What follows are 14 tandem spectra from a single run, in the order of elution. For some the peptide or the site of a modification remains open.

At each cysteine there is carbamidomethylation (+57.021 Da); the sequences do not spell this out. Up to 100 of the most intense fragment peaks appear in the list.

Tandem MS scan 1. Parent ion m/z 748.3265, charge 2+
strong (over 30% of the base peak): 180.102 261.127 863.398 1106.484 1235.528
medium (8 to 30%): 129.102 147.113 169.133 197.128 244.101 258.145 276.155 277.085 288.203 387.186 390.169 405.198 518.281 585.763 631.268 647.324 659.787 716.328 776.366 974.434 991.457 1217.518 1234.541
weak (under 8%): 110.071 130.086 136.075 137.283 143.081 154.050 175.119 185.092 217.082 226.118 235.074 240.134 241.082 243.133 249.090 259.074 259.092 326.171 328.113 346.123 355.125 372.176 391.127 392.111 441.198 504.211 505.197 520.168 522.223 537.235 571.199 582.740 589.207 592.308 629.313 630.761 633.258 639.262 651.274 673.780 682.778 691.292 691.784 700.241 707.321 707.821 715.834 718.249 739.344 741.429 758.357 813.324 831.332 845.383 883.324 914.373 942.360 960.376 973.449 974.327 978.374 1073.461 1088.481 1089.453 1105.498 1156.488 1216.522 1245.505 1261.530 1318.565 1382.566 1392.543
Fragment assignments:
147.113 y1 +K
276.155 y2 +E
405.198 y3 +E
518.281 y4 +L
647.324 y5 +E
776.366 y6 +E
863.398 y7 +S
991.457 y8 +Q
1106.484 y9 +N[Deamidated]
1235.528 y10 +E
1382.566 y11 +M[Oxidation]
691.784 y11²⁺
261.127 b2 +IM[Oxidation]
390.169 b3 +E
505.197 b4 +N[Deamidated]
633.258 b5 +Q
978.374 b8 +SEE
129.102 y1-H2O
130.086 y1-NH3
258.145 y2-H2O
387.186 y3-H2O
629.313 y5-H2O
758.357 y6-H2O
845.383 y7-H2O
973.449 y8-H2O
974.434 y8-NH3
1088.481 y9-H2O
1089.453 y9-NH3
1217.518 y10-H2O
1318.565 y11-CH4SO
659.787 y11-CH4SO²⁺
682.778 y11-H2O²⁺
197.128 b2-CH4SO
326.171 b3-CH4SO
441.198 b4-CH4SO
914.373 b8-CH4SO
716.328 precursor-CH4SO²⁺
217.082 internal SE
241.082 internal EE-H2O
243.133 internal EL
249.090 internal M[Oxidation]E-CO
259.074 internal M[Oxidation]E-H2O
259.092 internal EE
277.085 internal M[Oxidation]E
328.113 internal SEE-H2O
346.123 internal SEE
372.176 internal EEL
392.111 internal M[Oxidation]EN[Deamidated]
520.168 internal M[Oxidation]EN[Deamidated]Q
Putative IDs:
1) IM[Oxidation]EN[Deamidated]QSEELEEK (confidence 99%)
Formula: C60H98N14O28S | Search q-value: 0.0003 | Residues the ladder does not order: none

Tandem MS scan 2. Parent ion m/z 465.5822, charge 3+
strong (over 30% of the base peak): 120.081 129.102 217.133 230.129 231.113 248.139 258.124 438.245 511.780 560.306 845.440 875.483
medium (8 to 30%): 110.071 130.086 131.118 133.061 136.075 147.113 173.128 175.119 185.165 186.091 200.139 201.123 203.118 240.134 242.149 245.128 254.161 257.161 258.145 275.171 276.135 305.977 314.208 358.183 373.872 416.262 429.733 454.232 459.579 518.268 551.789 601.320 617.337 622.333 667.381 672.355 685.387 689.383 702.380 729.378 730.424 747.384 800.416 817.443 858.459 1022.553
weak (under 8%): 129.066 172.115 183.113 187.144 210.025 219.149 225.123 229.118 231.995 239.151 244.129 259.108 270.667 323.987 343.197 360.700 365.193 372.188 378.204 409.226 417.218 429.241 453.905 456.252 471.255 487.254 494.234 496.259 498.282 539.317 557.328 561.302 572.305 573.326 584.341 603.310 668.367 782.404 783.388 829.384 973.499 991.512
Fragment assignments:
147.113 y1 +K
275.171 y2 +Q
622.333 y5 +P[Oxidation]PH
875.483 y7 +PR
438.245 y7²⁺
1022.553 y8 +F
511.780 y8²⁺
560.306 y9²⁺ +P
373.872 y9³⁺
276.135 b2 +QF
129.102 y1-H2O
130.086 y1-NH3
257.161 y2-H2O
258.145 y2-NH3
858.459 y7-NH3
429.733 y7-NH3²⁺
258.124 b2-H2O
259.108 b2-NH3
378.204 b6-H2O²⁺
248.139 a2
459.579 precursor-H2O³⁺
498.282 internal PFPR
601.320 internal PRP[Oxidation]PH
729.378 internal PRP[Oxidation]PHQ
110.071 imm H
120.081 imm F
Putative IDs:
1) QFPFPRP[Oxidation]PHQK (confidence 25%)
2) QFPFPRPP[Oxidation]HQK (confidence 25%)
3) QFPFPRPPH[Oxidation]QK (confidence 20%)
The fragments leave the site open.

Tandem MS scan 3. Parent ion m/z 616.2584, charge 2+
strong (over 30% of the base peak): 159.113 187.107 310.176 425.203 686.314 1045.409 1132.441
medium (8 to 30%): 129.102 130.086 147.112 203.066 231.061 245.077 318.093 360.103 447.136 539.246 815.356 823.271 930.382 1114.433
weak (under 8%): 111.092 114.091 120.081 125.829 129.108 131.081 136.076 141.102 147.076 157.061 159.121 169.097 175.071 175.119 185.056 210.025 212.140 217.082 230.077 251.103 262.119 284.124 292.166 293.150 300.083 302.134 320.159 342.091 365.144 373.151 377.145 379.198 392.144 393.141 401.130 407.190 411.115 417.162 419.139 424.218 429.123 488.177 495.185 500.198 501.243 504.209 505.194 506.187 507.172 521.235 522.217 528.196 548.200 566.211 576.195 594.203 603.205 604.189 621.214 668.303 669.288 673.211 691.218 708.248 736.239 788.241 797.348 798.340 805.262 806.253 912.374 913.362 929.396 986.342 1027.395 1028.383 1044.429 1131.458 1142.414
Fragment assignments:
147.112 y1 +K
310.176 y2 +Y
425.203 y3 +N[Deamidated]
539.246 y4 +N
686.314 y5 +F
815.356 y6 +E
930.382 y7 +D
1045.409 y8 +D
1132.441 y9 +S
187.107 b2 +VS
302.134 b3 +D
417.162 b4 +D
129.102 y1-H2O
130.086 y1-NH3
292.166 y2-H2O
293.150 y2-NH3
407.190 y3-H2O
521.235 y4-H2O
522.217 y4-NH3
669.288 y5-NH3
797.348 y6-H2O
912.374 y7-H2O
913.362 y7-NH3
1027.395 y8-H2O
1028.383 y8-NH3
1114.433 y9-H2O
169.097 b2-H2O
284.124 b3-H2O
528.196 b5-H2O
159.113 a2
175.071 internal SD-CO
185.056 internal SD-H2O
203.066 internal SD
217.082 internal DE-CO
230.077 internal NN[Deamidated]
231.061 internal DD
245.077 internal DE
262.119 internal FN
300.083 internal SDD-H2O
318.093 internal SDD
342.091 internal DDE-H2O
360.103 internal DDE
377.145 internal FNN[Deamidated]
392.144 internal DEF
393.141 internal NN[Deamidated]Y
447.136 internal SDDE
506.187 internal DEFN
507.172 internal DDEF
120.081 imm F
136.076 imm Y
Putative IDs:
1) VSDDEFNN[Deamidated]YK (confidence 95%)
Formula: C53H74N12O22 | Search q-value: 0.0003 | Residues the ladder does not order: none

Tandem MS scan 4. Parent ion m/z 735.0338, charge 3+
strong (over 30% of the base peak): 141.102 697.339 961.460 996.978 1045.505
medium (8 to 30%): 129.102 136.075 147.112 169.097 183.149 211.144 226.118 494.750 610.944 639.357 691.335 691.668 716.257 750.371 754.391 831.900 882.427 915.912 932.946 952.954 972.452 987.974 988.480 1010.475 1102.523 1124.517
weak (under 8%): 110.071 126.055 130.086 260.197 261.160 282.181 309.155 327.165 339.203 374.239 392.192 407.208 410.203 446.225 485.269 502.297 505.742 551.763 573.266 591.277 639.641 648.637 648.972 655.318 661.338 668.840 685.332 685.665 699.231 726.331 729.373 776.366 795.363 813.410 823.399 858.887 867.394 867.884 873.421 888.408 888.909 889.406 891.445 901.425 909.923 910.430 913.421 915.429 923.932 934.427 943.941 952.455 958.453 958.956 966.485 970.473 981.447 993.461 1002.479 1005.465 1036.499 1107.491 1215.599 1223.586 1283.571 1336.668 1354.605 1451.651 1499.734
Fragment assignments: -
Putative IDs: no peptide assigned

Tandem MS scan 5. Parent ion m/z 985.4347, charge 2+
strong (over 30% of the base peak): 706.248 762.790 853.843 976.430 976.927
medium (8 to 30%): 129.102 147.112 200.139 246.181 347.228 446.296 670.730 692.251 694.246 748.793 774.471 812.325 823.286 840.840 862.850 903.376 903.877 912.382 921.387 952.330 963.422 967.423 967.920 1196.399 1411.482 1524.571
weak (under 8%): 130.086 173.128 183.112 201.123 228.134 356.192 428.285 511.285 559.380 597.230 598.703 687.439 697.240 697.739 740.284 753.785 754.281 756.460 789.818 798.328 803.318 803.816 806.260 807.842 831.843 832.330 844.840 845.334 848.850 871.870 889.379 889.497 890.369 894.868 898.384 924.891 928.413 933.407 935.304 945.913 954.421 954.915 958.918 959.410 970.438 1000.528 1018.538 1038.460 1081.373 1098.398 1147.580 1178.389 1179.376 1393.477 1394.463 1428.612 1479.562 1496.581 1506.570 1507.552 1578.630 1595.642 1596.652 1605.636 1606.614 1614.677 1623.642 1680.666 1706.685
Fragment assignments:
147.112 y1 +K
246.181 y2 +V
347.228 y3 +T
446.296 y4 +V
559.380 y5 +I
687.439 y7 +GA
774.471 y8 +S
889.497 y9 +D
1018.538 y10 +E
1147.580 y11 +E
1614.677 y15
807.842 y15²⁺
871.870 y16²⁺ +Q
928.413 y17²⁺ +L
228.134 b2 +NL
356.192 b3 +Q
694.246 b6 +GE[Cation:Ca]N
823.286 b7 +E
952.330 b8 +E
1081.373 b9 +E
1196.399 b10 +D
1411.482 b13 +SGA
1524.571 b14 +I
1623.642 b15 +V
129.102 y1-H2O
130.086 y1-NH3
428.285 y4-H2O
756.460 y8-H2O
1000.528 y10-H2O
806.260 b7-NH3
935.304 b8-NH3
1178.389 b10-H2O
1179.376 b10-NH3
1393.477 b13-H2O
1394.463 b13-NH3
1506.570 b14-H2O
1507.552 b14-NH3
1605.636 b15-H2O
1606.614 b15-NH3
1706.685 b16-H2O
200.139 a2
1496.581 a14
1595.642 a15
976.430 precursor-H2O²⁺
976.927 precursor-NH3²⁺
173.128 internal VT-CO
183.112 internal VT-H2O
201.123 internal VT
1596.652 a15 iso1
Putative IDs:
1) NLQGENEEEDSGAIVTVK and a calcium ion in place of two protons (+37.947 Da), position not fixed by the fragments (confidence 90%)
Taxon: Glycine max

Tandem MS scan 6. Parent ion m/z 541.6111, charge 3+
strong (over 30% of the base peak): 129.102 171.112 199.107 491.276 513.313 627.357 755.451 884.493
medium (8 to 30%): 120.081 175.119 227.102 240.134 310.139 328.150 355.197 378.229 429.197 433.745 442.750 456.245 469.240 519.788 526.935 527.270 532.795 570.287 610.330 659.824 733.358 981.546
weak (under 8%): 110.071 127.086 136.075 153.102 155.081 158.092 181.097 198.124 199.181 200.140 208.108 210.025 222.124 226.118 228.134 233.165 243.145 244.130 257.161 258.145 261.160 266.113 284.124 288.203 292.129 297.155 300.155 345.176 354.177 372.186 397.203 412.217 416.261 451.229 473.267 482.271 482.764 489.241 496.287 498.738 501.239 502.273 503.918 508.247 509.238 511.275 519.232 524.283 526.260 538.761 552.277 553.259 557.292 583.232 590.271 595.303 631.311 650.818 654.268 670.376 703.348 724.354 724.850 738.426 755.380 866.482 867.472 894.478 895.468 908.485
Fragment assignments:
175.119 y1 +R
288.203 y2 +L
416.261 y3 +Q
513.313 y4 +P
257.161 y4²⁺
627.357 y5 +N
755.451 y6 +K
378.229 y6²⁺
884.493 y7 +E
442.750 y7²⁺
981.546 y8 +P
491.276 y8²⁺
503.918 y12³⁺
261.160 b2 +LF
498.738 b8²⁺
158.092 y1-NH3
496.287 y4-NH3
610.330 y5-NH3
738.426 y6-NH3
866.482 y7-H2O
867.472 y7-NH3
433.745 y7-H2O²⁺
482.271 y8-H2O²⁺
482.764 y8-NH3²⁺
532.795 y9-H2O²⁺
233.165 a2
171.112 internal TP-CO
181.097 internal TP-H2O
198.124 internal PQ-CO
199.107 internal TP
226.118 internal PQ
227.102 internal PE
240.134 internal EK-H2O
243.145 internal KN
258.145 internal EK
310.139 internal TPE-H2O
328.150 internal TPE
354.177 internal EKN-H2O
355.197 internal PEK
372.186 internal EKN
456.245 internal TPEK
469.240 internal PEKN
120.081 imm F
Putative IDs:
1) LFEITPEKNPQLR, carrying a calcium ion in place of two protons (+37.947 Da) at an undetermined site (confidence 90%)

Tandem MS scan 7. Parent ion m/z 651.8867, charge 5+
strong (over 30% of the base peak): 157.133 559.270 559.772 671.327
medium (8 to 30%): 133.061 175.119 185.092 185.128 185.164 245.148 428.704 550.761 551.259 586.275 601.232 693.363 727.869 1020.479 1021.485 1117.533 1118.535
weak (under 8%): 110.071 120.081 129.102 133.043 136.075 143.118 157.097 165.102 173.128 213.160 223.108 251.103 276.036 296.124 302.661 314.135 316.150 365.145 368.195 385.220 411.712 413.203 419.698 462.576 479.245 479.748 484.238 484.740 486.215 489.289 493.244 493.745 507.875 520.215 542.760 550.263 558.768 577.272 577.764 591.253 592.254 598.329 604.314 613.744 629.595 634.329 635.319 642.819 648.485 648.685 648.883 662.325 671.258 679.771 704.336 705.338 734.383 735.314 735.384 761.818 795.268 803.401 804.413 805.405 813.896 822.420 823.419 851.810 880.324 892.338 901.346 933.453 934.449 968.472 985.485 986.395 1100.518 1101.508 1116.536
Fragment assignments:
175.119 y1 +R
489.289 y4 +GTR
245.148 y4²⁺
604.314 y5 +D
302.661 y5²⁺
428.704 y7²⁺ +HD
486.215 y8²⁺ +D
542.760 y9²⁺ +I
586.275 y10²⁺ +S
642.819 y11²⁺ +I
671.327 y12²⁺ +G
727.869 y13²⁺ +I
813.896 y15²⁺ +GD
213.160 b2 +LV
901.346 b15²⁺
986.395 b17²⁺ +IG
419.698 y7-H2O²⁺
577.272 y10-H2O²⁺
577.764 y10-NH3²⁺
662.325 y12-H2O²⁺
892.338 b15-H2O²⁺
185.164 a2
648.485 precursor-NH3⁵⁺
316.150 internal SID
110.071 imm H
120.081 imm F
133.043 imm C(cam)
648.685 precursor-NH3⁵⁺ iso1
648.883 precursor-NH3⁵⁺ iso2
Putative IDs:
1) LVFCPQQAEDDKCGDIGISIDHDDGTRR with a calcium ion in place of two protons (+37.947 Da) (unlocalised) (confidence 40%)

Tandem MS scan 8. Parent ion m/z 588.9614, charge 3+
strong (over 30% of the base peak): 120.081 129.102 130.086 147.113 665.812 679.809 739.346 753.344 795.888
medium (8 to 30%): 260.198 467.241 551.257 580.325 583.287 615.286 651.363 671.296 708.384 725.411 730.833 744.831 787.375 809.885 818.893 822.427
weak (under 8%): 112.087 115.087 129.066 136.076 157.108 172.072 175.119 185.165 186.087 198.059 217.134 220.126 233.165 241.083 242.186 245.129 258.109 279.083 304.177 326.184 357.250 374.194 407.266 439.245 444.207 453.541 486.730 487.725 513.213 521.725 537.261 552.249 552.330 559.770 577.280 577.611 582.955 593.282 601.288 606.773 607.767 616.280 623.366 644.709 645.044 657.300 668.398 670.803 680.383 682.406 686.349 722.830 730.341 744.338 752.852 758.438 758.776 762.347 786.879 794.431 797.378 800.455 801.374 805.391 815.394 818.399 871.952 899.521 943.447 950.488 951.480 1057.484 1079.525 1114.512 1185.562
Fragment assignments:
147.113 y1 +K
260.198 y2 +L
407.266 y3 +F
815.394 y6 +E[Cation:Na]QE
943.447 y7 +Q
1114.512 y9 +GN
1185.562 y10 +A
593.282 y10²⁺
304.177 b2 +RF
467.241 b3 +Y
580.325 b4 +L
651.363 b5 +A
326.184 b5²⁺
708.384 b6 +G
822.427 b7 +N
950.488 b8 +Q
551.257 b9²⁺ +E[Cation:Na]
615.286 b10²⁺ +Q
679.809 b11²⁺ +E
753.344 b12²⁺ +F
809.885 b13²⁺ +L
129.102 y1-H2O
130.086 y1-NH3
242.186 y2-H2O
797.378 y6-H2O
795.888 y13-H2O²⁺
606.773 b10-NH3²⁺
670.803 b11-H2O²⁺
671.296 b11-NH3²⁺
744.338 b12-H2O²⁺
744.831 b12-NH3²⁺
801.374 b13-NH3²⁺
439.245 a3
552.330 a4
623.366 a5
794.431 a7
582.955 precursor-H2O³⁺
583.287 precursor-NH3³⁺
129.066 internal AG
172.072 internal GN
258.109 internal QE
112.087 imm R-NH3
120.081 imm F
136.076 imm Y
Putative IDs:
1) RFYLAGNQEQEFLK plus a sodium ion in place of a proton (+21.982 Da), site not determined (confidence 90%)

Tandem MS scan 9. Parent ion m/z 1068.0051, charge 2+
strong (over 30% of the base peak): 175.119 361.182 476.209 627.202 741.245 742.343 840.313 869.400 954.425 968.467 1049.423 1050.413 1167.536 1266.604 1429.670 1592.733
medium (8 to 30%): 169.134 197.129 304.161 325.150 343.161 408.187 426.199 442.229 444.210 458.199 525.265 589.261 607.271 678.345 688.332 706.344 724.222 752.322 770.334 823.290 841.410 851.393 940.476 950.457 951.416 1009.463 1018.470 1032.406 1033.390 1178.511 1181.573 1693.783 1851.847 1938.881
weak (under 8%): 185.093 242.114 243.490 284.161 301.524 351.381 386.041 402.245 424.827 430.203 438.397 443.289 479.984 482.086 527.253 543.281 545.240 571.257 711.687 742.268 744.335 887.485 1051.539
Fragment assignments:
175.119 y1 +R
402.245 y3 +NL
742.343 y6 +N[Ammonia-loss]NE
954.425 y8 +PD
1167.536 y10 +VN
1266.604 y11 +V
1429.670 y12 +Y
1592.733 y13 +Y
1693.783 y14 +T
1851.847 y16 +GT
1938.881 y17 +S
1018.470 y18²⁺ +P
197.129 b2 +VP
284.161 b3 +S
442.229 b5 +GT
543.281 b6 +T
706.344 b7 +Y
869.400 b8 +Y
968.467 b9 +V
1181.573 b11 +VN
1009.463 y18-H2O²⁺
525.265 b6-H2O
688.332 b7-H2O
851.393 b8-H2O
950.457 b9-H2O
169.134 a2
678.345 a7
841.410 a8
940.476 a9
185.093 internal PS
242.114 internal PSG
343.161 internal PSGT
426.199 internal YYV
444.210 internal PSGTT
607.271 internal PSGTTY
Putative IDs:
1) VPSGTTYYVVNPDN[Ammonia-loss]NENLR (confidence 35%)
2) VPSGTTYYVVNPDNN[Ammonia-loss]ENLR (confidence 35%)
The fragments leave the site open.

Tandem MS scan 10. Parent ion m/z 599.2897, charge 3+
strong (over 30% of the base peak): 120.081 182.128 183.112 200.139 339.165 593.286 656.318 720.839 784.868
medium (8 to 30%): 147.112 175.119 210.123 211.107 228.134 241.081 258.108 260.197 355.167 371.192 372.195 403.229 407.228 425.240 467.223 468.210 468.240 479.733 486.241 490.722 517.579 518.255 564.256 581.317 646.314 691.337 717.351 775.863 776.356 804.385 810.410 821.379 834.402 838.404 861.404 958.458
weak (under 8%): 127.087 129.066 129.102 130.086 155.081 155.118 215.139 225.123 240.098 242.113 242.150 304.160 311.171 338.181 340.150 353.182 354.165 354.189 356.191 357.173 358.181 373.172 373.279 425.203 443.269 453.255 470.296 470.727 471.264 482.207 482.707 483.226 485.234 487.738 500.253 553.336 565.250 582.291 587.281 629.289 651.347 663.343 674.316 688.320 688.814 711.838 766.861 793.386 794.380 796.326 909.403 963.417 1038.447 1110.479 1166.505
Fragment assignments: -
Putative IDs: unassigned

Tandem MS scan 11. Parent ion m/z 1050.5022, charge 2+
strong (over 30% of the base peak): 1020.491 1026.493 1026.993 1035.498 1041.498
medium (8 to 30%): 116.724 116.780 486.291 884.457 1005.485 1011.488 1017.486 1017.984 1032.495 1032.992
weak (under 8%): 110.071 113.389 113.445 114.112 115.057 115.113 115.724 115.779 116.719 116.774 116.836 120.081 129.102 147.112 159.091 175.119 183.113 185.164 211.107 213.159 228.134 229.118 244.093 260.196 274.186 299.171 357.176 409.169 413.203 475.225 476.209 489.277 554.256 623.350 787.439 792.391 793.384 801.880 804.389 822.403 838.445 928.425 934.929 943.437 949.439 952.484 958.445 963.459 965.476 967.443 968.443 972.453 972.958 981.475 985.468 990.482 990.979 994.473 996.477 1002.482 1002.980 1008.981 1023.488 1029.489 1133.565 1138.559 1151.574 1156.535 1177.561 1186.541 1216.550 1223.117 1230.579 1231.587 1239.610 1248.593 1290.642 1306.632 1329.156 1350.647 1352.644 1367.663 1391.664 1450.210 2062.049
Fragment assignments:
175.119 y1 +R
274.186 y2 +V
489.277 y4 +SQ
787.439 y7 +LGQ
1151.574 y10 +SYN
1352.644 y12 +SN
958.445 y17²⁺
949.439 b9
884.457 y8-NH3
1133.565 y10-H2O
1248.593 y11-NH3
1041.498 precursor-H2O²⁺
Putative IDs:
1) AIPSEVLSNSYNLGQSQVR with a calcium ion in place of two protons (+37.947 Da); the site is not settled (confidence 25%)

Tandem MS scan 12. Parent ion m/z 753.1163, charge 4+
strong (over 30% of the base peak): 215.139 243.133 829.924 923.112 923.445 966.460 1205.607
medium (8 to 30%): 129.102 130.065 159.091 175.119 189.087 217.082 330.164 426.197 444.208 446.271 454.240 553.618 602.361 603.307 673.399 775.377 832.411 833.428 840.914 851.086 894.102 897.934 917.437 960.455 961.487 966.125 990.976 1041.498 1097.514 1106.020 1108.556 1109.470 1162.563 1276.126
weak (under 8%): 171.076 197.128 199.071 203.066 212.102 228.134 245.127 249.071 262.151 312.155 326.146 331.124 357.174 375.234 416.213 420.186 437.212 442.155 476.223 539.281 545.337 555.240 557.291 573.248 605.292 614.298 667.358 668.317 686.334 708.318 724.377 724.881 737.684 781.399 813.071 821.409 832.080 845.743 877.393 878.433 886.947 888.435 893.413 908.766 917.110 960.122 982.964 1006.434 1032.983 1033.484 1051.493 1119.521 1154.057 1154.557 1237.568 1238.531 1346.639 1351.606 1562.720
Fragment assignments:
175.119 y1 +R
262.151 y2 +S
375.234 y3 +L
446.271 y4 +A
545.337 y5 +V
602.361 y6 +G
673.399 y7 +A
833.428 y8 +C
961.487 y9 +Q
1108.556 y10 +F
1205.607 y11 +P
603.307 y11²⁺
667.358 y12²⁺ +K
724.377 y13²⁺ +N
781.399 y14²⁺ +N
829.924 y15²⁺ +P
553.618 y15³⁺
886.947 y16²⁺ +N
1106.020 y19²⁺ +E[Cation:Na]TW
737.684 y19³⁺
1162.563 y20²⁺ +I
775.377 y20³⁺
813.071 y21³⁺ +L
832.080 y22³⁺ +G
1276.126 y23²⁺ +G
851.086 y23³⁺
894.102 y24³⁺ +E
923.112 y25³⁺ +S
966.125 y26³⁺ +E
243.133 b2 +IE
330.164 b3 +S
573.248 b6 +EGG
686.334 b7 +L
1051.493 b10 +IE[Cation:Na]T
1237.568 b11 +W
1351.606 b12 +N
1562.720 b14 +PN
245.127 y2-NH3
821.409 y15-NH3²⁺
878.433 y16-NH3²⁺
1097.514 y19-NH3²⁺
1154.057 y20-NH3²⁺
312.155 b3-H2O
555.240 b6-H2O
1033.484 b10-H2O
215.139 a2
189.087 internal ES-CO
199.071 internal ES-H2O
212.102 internal NP
217.082 internal ES
228.134 internal GGL
326.146 internal NPN
331.124 internal SEGG
357.174 internal EGGL
454.240 internal PNNK
159.091 imm W
724.881 y13²⁺ iso1
832.411 y22³⁺ iso1
923.445 y25³⁺ iso1
966.460 y26³⁺ iso1
1154.557 y20-NH3²⁺ iso1
Putative IDs:
1) IESEGGLIETWNPNNKPFQCAGVALSR with a sodium ion in place of a proton (+21.982 Da); the site is not settled (confidence 90%)
Taxon: Glycine max

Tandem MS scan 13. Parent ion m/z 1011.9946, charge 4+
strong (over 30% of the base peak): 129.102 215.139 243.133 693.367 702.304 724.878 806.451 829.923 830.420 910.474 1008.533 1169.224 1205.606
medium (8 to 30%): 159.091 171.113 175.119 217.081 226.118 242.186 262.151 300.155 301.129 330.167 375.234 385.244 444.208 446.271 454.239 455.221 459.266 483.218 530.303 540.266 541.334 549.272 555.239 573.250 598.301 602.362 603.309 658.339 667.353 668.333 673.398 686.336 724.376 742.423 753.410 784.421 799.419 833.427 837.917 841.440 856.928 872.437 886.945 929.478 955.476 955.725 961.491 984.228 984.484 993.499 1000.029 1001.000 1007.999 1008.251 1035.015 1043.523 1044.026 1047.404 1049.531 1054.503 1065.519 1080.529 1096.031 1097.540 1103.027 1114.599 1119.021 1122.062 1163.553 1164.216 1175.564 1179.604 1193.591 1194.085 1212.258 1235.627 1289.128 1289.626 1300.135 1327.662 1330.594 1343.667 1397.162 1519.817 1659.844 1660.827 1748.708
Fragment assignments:
175.119 y1 +R
262.151 y2 +S
375.234 y3 +L
446.271 y4 +A
602.362 y6 +GV
673.398 y7 +A
833.427 y8 +C
961.491 y9 +Q
1205.606 y11 +PF
603.309 y11²⁺
667.353 y12²⁺ +K
724.376 y13²⁺ +N
829.923 y15²⁺ +PN
886.945 y16²⁺ +N
300.155 b3 +LN[Deamidated]A
541.334 b5 +LK
753.410 b7 +PD
872.437 b16²⁺
993.499 b18²⁺ +IE
1044.026 b19²⁺ +T
1194.085 b21²⁺ +WN
984.484 b18-H2O²⁺
1035.015 b19-H2O²⁺
330.167 internal IES
454.239 internal PNNK
159.091 imm W
724.878 y13²⁺ iso1
830.420 y15²⁺ iso1
Putative IDs:
1) LN[Deamidated]ALKPDN[Deamidated]RIESEGGFIETWNPNNKPFQCAGVALSR (confidence 80%)

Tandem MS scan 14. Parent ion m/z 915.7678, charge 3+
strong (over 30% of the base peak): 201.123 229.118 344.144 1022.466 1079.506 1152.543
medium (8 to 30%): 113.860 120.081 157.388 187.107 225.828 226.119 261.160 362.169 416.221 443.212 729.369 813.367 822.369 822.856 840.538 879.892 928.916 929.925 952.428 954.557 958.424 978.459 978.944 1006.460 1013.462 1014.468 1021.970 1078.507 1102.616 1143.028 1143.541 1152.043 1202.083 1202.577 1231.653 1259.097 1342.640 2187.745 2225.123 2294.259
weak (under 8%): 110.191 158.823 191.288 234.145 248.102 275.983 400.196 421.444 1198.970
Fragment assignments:
234.145 y2 +SK
729.369 y6
928.916 y16²⁺
978.459 y17²⁺ +V
1021.970 y18²⁺ +S
1078.507 y19²⁺ +L
1152.043 y20²⁺ +F
1259.097 y22²⁺ +DV
229.118 b2 +DL
344.144 b3 +D
443.212 b4 +V
1013.462 y18-NH3²⁺
1143.028 y20-H2O²⁺
1143.541 y20-NH3²⁺
201.123 a2
187.107 internal SV
261.160 internal FL
362.169 internal DVF
120.081 imm F
1152.543 y20²⁺ iso1
Putative IDs:
1) DLDVFLSVVDMNEGALFLPHFNSK plus a calcium ion in place of two protons (+37.947 Da), site not determined (confidence 40%)

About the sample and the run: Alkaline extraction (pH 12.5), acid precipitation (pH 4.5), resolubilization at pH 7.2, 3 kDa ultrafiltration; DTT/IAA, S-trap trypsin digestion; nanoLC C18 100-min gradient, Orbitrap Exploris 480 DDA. Conditions of this sample: organism: Glycine max; material: soybean protein isolate; extract: alkaline extraction, acid precipitation, soluble at pH 7.2, ultrafiltration 3 kDa. Protease for the digest: trypsin. Spectra were recorded on Orbitrap Exploris 480 using HCD fragmentation.